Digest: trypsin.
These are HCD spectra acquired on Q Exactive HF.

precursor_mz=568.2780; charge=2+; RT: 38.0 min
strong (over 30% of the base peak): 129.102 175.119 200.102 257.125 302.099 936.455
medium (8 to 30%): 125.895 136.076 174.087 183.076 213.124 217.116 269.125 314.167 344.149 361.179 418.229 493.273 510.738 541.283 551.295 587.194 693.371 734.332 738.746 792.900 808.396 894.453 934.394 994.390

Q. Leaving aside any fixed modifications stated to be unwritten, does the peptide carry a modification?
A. The answer is no.

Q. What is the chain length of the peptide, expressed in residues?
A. Length: 12 residues.

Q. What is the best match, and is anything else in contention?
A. AQGADAATFGAR
Confidence: 99%
Competing matches: -

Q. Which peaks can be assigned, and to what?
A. 936.455 -> y10, 200.102 -> b2, 175.119 -> y1, 257.125 -> b3, 183.076 -> b2-NH3, 808.396 -> y8, 693.371 -> y7, 551.295 -> y5

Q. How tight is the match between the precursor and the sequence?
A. From the calculated m/z, 568.2782, an error of -0.3 ppm follows.

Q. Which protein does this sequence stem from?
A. Nicotinate phosphoribosyltransferase (BSQ49_03105, A0A3S6QN32, Liquorilactobacillus hordei), residues 160 to 171.

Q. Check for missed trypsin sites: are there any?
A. None were missed.